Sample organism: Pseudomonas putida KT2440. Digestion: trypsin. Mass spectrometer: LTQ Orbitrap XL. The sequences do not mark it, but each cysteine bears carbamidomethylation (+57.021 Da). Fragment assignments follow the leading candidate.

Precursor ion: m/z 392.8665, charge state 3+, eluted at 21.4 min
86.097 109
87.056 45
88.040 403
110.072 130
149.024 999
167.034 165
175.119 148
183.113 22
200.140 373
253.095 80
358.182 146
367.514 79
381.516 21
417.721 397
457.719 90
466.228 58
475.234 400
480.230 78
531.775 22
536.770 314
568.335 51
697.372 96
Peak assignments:
| m/z | ion |
|---|---|
| 175.12 | y1 +R |
| 568.34 | y4 +QHK |
| 697.37 | y5 +E |
| 417.72 | y6^2+ +H |
| 475.23 | y7^2+ +D |
| 531.78 | y8^2+ +I |
| 466.23 | y7-18^2+ |
| 87.06 | a1 |
| 200.14 | a2 |
| 253.10 | internal-DH |
| 86.10 | immonium L/I |
| 88.04 | immonium D |
| 110.07 | immonium H |
Possible peptides:
1. NIDHEQHKR	0.99
Mods: none; Monoisotopic mass: 1175.5796 Da; Precursor mass error: -1.6 ppm; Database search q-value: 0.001; Protein: GGDEF domain protein (PP_0165, Q88RG5); Taxon: Pseudomonas putida; Order not shown by the fragments: Q6-K8